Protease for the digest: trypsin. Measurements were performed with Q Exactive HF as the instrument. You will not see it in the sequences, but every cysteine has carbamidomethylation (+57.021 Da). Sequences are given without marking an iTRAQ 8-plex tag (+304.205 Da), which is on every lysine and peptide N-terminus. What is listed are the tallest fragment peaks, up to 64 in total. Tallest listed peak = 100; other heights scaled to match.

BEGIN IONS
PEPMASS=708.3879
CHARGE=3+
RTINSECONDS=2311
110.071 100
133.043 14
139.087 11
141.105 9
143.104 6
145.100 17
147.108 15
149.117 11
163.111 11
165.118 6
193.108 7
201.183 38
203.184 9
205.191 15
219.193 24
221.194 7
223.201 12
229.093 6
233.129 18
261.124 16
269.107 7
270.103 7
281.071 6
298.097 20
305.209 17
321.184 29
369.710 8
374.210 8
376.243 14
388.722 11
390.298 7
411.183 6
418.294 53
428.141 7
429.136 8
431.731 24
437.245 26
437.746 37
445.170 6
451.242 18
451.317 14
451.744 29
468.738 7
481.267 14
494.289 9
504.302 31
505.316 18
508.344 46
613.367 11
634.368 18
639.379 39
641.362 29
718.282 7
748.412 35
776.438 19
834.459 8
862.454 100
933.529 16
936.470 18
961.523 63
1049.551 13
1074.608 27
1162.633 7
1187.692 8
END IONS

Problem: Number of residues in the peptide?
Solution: 13 residues in total.

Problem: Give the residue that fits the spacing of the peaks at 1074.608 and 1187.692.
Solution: The gap comes to 113.084. The residue that fits is leucine or isoleucine (L/I), residue mass 113.084.

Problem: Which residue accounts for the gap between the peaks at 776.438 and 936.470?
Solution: Gap: 160.032 | Match: cysteine (C) with carbamidomethylation | Residue mass: 160.031

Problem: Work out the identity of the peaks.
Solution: 451.317 [y1 +K], 508.344 [y2 +G], 639.379 [y3 +M], 776.438 [y4 +H], 388.722 [y4^2], 936.470 [y5 +C], 468.738 [y5^2], 1049.551 [y6 +I], 1162.633 [y7 +I], 418.294 [b1 +I], 634.368 [b3 +SE], 748.412 [b4 +N], 862.454 [b5 +N], 961.523 [b6 +V], 1074.608 [b7 +I], 1187.692 [b8 +I], 390.298 [a1], 834.459 [a5], 933.529 [a6], 229.093 [int NN], 269.107 [int HM], 270.103 [int CH-CO], 298.097 [int CH], 411.183 [int ICH], 429.136 [int CHM], 445.170 [int SENN], 110.071 [imm(H)], 133.043 [imm(C(cam))]

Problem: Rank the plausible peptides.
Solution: ISENNVIICHMGK (prob. 0.99)

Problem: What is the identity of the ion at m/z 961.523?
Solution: The annotation at m/z 961.523 is b6, which stands for the first 6 residues (ISENNV), charge 1+.